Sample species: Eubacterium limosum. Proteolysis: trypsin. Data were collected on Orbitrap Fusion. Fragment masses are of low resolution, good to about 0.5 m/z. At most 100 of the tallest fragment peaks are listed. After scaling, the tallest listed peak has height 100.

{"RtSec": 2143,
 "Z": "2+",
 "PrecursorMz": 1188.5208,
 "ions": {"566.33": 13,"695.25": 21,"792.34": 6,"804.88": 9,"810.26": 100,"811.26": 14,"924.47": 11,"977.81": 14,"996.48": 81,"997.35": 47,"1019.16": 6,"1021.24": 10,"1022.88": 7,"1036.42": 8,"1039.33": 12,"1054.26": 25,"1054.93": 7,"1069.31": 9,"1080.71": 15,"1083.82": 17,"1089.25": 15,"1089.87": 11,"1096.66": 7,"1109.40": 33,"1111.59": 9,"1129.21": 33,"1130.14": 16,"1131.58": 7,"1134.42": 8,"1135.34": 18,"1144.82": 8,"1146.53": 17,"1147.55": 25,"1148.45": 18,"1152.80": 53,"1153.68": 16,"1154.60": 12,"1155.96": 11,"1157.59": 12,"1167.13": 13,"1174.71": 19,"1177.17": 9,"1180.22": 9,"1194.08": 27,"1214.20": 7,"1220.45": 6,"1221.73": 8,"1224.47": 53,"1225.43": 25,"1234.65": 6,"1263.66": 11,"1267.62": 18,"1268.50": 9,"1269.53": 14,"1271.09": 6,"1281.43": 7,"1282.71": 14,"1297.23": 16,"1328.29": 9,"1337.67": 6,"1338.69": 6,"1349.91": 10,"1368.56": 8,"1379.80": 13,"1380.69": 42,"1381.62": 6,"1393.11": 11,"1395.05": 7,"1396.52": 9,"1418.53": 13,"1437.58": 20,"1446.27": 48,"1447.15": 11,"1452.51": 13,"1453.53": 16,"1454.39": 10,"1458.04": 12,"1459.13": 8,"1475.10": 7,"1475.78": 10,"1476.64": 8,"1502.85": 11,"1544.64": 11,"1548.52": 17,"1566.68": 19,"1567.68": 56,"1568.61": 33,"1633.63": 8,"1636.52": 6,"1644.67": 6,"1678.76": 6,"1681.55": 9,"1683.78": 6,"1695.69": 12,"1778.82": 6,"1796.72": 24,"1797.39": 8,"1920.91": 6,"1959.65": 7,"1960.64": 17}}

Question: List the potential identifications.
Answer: VVAFYTQDDIDLWDEC(cam)C(cam)AR
Assignment confidence: confident
Other possibilities: -

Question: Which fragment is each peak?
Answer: 566.33 [y4+]; 695.25 [y5+]; 810.26 [y6+]; 996.48 [y7+]; 1109.40 [y8+]; 1224.47 [y9+]; 1337.67 [y10+]; 1452.51 [y11+]; 1567.68 [y12+]; 1695.69 [y13+]; 1796.72 [y14+]; 1959.65 [y15+]; 924.47 [b8+]; 1039.33 [b9+]; 1267.62 [b11+]; 1380.69 [b12+]; 1566.68 [b13+]; 1678.76 [y13-NH3+]; 1778.82 [y14-H2O+]; 811.26 [y6+ 13C]; 997.35 [y7+ 13C]; 1225.43 [y9+ 13C]; 1268.50 [b11+ 13C]; 1338.69 [y10+ 13C]; 1381.62 [b12+ 13C]; 1568.61 [y12+ 13C]

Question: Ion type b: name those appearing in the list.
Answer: b8, b9, b11, b12 and b13.

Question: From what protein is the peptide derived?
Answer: Phenylacetate-coenzyme A ligase (B2M23_11515, A0AAC9W3Q2), residues 100 to 118 (not unique: other genes encoding it, 1).

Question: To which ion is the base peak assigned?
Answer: m/z 810.26 is identified as y6+, representing the last 6 residues (DECCAR), charge 1+.

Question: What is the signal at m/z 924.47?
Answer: The peak at m/z 924.47 comes from b8+, that is, the first 8 residues (VVAFYTQD), charge 1+.